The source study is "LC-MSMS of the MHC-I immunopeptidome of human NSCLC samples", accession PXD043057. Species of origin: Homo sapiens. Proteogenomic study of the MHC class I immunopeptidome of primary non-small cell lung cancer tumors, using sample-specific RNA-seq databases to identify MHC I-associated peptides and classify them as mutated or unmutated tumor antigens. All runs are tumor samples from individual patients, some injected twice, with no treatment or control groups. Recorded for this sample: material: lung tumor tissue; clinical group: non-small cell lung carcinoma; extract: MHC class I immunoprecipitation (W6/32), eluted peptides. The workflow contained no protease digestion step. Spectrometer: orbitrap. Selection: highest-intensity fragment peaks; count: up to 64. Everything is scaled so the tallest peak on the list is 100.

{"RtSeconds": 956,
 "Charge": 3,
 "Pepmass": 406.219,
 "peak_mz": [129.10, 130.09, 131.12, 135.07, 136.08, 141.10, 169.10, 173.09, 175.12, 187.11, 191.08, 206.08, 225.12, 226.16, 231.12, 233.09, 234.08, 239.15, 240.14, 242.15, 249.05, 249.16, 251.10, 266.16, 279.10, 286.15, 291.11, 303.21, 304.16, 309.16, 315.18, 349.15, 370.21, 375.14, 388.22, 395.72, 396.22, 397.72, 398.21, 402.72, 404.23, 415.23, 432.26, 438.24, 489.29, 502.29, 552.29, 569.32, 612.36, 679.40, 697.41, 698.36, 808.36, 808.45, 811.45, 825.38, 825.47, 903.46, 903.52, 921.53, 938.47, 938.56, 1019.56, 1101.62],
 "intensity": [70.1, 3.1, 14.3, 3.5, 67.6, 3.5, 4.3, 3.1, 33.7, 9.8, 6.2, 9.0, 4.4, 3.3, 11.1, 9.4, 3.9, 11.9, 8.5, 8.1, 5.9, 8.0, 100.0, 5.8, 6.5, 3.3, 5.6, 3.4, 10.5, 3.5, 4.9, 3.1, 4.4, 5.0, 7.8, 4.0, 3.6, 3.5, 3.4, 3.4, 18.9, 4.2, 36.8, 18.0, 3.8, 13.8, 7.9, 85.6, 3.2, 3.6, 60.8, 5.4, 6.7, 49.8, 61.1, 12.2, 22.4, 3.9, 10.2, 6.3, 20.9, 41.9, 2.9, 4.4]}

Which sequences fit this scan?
{"DYLQKHKER": "99%"}

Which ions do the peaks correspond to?
175.12 is y1, 304.16 is y2, 432.26 is y3, 569.32 is y4, 697.41 is y5, 825.47 is y6, 938.56 is y7, 1101.62 is y8, 279.10 is b2, 286.15 is y2-H2O, 415.23 is y3-NH3, 552.29 is y4-NH3, 679.40 is y5-H2O, 808.45 is y6-NH3, 404.23 is y6-H2O++, 921.53 is y7-NH3, 251.10 is a2, 242.15 is internal LQ, 266.16 is internal KH, 136.08 is immonium Y

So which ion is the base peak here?
m/z 251.10 represents a2, namely the first 2 residues (DY), charge 1+, minus CO.